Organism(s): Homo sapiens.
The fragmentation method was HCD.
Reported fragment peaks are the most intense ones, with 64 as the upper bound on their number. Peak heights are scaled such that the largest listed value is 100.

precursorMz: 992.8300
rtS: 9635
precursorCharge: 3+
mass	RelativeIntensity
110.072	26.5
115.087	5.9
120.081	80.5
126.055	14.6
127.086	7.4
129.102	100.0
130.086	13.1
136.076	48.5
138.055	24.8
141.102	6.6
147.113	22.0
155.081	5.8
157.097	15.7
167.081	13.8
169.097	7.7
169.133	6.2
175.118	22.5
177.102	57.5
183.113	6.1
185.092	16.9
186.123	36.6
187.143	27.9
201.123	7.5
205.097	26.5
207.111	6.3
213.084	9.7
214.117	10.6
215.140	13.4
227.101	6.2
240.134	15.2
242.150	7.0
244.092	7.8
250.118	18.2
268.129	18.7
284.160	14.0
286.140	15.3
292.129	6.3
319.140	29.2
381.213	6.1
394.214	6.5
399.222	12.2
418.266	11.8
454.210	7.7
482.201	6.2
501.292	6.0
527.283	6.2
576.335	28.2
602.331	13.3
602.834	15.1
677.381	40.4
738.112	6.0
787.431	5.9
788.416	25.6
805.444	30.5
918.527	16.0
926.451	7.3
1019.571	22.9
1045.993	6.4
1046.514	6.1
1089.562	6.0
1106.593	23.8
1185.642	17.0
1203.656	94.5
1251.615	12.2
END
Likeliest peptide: GFNYQNEDEKVTLSFPSTLQTGTGTLK via the M+1 peak
Confidence: probable
Elemental formula: C131H203N33O46 | Bond coverage: 12 of 26 | Precursor neutral mass: 2975.468 Da (M+1 peak) | Stretches of unproven order: G1-F2, Q5-F15, G22-T23, G24-L26
Explained peaks: 120.081 is immonium F, 129.102 is y(1)-H2O, 130.086 is y(1)-NH3, 136.076 is immonium Y, 147.113 is y(1), 157.097 is int(PS-CO), 167.081 is int(PS-H2O), 177.102 is a(2), 185.092 is int(PS), 187.143 is int(TL-CO), 201.123 is y(4)-NH3^2, 205.097 is b(2), 215.140 is int(TL), 242.150 is int(LQ), 244.092 is int(NE), 268.129 is int(PST-H2O), 286.140 is int(PST), 292.129 is int(YQ), 319.140 is b(3), 394.214 is y(8)-H2O^2, 399.222 is int(PSTL), 418.266 is y(4), 454.210 is a(4), 482.201 is b(4), 527.283 is int(PSTLQ), 576.335 is y(6), 602.331 is y(12)^2, 602.834 is y(12)^2 isotope, 677.381 is y(7), 787.431 is y(8)-H2O, 788.416 is y(8)-NH3, 805.444 is y(8), 918.527 is y(9), 1019.571 is y(10), 1106.593 is y(11), 1185.642 is y(12)-H2O, 1203.656 is y(12)